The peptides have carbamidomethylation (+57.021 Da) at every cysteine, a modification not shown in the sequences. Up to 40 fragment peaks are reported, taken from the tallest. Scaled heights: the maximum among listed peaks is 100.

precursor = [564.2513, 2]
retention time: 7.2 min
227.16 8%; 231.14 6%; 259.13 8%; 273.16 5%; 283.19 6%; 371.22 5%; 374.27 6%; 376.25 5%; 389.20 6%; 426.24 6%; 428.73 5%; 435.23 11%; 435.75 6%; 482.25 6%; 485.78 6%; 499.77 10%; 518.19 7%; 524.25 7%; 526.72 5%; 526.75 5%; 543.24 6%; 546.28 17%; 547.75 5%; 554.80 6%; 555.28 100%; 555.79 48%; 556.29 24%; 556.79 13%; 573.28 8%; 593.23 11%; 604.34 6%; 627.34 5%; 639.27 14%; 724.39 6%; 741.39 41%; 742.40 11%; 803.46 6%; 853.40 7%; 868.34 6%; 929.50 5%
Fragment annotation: 374.27 = y3 +NIK | 604.34 = y5 +DD | 741.39 = y6 +H | 371.22 = y6++ | 435.23 = y7++ +Q | 499.77 = y8++ +E | 259.13 = b2 +EE | 524.25 = b4 +QH | 639.27 = b5 +D | 868.34 = b7 +DN | 724.39 = y6-NH3 | 231.14 = a2 | 555.28 = precursor-H2O++ | 742.40 = y6 isotope
Peptide: EEQHDDNIK
Estimated confidence: secure
Other possibilities: none in contention
Modifications: none | Monoisotopic mass: 1126.4891 Da | Error: -0.9 ppm | Cleavages seen: 7 of 8 | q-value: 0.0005 | Taxon: Saccharomyces cerevisiae | Observed mass: 1126.488 Da | Cleavage: one end was not made by the enzyme

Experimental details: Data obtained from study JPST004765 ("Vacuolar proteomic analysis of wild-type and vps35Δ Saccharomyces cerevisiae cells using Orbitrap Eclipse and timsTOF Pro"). The sample material stems from Saccharomyces cerevisiae. Sample details: strain: BY4741; material: isolated vacuoles; genotype: vps35 deletion; time: stationary phase. Proteolytic enzyme: trypsin. Fragment m/z values are accurate only to about 0.5.